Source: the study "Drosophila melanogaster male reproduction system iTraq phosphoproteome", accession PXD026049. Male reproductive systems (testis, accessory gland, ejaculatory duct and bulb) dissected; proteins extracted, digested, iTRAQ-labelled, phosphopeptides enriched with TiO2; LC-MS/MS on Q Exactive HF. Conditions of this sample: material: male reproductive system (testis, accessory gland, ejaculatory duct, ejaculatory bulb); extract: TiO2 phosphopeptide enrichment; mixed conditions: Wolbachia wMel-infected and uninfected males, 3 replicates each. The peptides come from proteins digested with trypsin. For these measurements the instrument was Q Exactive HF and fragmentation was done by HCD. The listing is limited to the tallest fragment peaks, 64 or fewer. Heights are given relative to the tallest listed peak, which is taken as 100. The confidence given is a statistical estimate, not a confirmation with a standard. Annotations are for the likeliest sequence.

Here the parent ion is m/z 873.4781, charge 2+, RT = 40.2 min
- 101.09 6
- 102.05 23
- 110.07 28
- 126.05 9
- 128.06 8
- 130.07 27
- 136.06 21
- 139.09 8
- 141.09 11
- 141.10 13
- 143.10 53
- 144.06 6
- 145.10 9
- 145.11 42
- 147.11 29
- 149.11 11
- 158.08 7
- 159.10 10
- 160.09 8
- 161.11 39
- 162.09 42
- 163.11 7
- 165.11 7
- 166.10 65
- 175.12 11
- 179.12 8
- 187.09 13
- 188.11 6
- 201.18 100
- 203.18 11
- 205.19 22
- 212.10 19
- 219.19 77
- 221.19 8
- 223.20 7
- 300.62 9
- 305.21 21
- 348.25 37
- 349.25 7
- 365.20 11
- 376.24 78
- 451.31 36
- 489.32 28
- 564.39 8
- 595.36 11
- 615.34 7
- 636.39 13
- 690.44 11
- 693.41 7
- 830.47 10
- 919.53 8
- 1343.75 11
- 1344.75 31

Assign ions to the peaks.
y1 = 451.31, y2 = 564.39, b1 = 376.24, b2 = 489.32, b3 = 636.39, b4 = 693.41, b5 = 830.47, a1 = 348.25, immonium H = 110.07, cleaved tag = 305.21

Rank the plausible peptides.
* (+304.21)-ALFGHQGS(+79.97)IK(+304.21) 99%

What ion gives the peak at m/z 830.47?
The m/z 830.47 peak is b5, meaning the first 5 residues (ALFGH), charge 1+.

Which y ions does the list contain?
y1 and y2.

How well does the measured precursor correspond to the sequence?
The theoretical m/z is 873.4816, which gives an error of -4.0 ppm.